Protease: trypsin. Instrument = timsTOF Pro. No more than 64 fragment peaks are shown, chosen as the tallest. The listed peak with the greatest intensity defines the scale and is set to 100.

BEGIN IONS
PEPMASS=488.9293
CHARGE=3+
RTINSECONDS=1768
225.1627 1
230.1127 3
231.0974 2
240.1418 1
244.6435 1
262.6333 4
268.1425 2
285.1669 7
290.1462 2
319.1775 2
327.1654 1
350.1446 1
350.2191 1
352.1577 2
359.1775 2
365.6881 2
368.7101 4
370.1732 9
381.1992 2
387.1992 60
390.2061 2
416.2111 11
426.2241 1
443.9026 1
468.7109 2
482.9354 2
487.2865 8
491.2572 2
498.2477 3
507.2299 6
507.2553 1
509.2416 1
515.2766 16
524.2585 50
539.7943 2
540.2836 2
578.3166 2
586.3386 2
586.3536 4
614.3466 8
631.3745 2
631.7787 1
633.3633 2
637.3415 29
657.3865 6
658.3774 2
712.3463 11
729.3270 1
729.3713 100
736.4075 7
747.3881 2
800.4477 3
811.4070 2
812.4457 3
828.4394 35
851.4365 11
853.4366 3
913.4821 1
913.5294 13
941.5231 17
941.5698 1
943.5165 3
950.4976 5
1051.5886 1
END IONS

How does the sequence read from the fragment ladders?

The neutral mass is 1463.766 Da for the 3+ precursor at m/z 488.9293.

Reading from the C-terminal end, the y series starts at water plus a proton (19.018):
y2 290.1462: +271.1284 = a gap that fits D + R (order open)
y3 387.1992: +97.0530 = P
y4 524.2585: +137.0593 = H
y5 637.3415: +113.0830 = L/I
y6 736.4075: +99.0660 = V
y7 851.4365: +115.0290 = D
y8 950.4976: +99.0611 = V
From the last y ion to the whole peptide (MH+): 514.28 = a gap of unknown composition

b-ion ladder, read starting at the N-terminus, from a single proton (1.007):
b2 285.1669: +284.1596 = a gap that fits Q + R (order open)
b3 416.2111: +131.0442 = M
b4 515.2766: +99.0655 = V
b5 614.3466: +99.0700 = V
b6 729.3713: +115.0247 = D
b7 828.4394: +99.0681 = V
b8 941.5231: +113.0837 = L/I

These singly charged ions give only part of the sequence: [gap 284.1596]MVVDVLHP[gap 271.1284]. Leu and Ile weigh the same, so both are written L.

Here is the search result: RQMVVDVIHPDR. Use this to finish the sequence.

284.1596: RQ, 284.160 by calculation
271.1284: DR, 271.128 by calculation
Peptide mass: 1463.767 Da (calculated).

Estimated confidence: confident
Ion assignments: y4(2+) at 262.6333; b2-NH3 at 268.1425; b2 at 285.1669; y2 at 290.1462; y5(2+) at 319.1775; internal-HPD at 350.1446; internal-VIH at 350.2191; internal-QMV at 359.1775; y6(2+) at 368.7101; y3-NH3 at 370.1732; y3 at 387.1992; b3 at 416.2111; y7(2+) at 426.2241; b4-NH3 at 498.2477; y4-NH3 at 507.2299; b4 at 515.2766; y4 at 524.2585; b9(2+) at 539.7943; a5 at 586.3536; b5 at 614.3466; y5 at 637.3415; b6-NH3 at 712.3463; b6 at 729.3713; y6 at 736.4075; a7 at 800.4477; b7-NH3 at 811.4070; b7 at 828.4394; y7 at 851.4365; a8 at 913.5294; b8 at 941.5231; y8 at 950.4976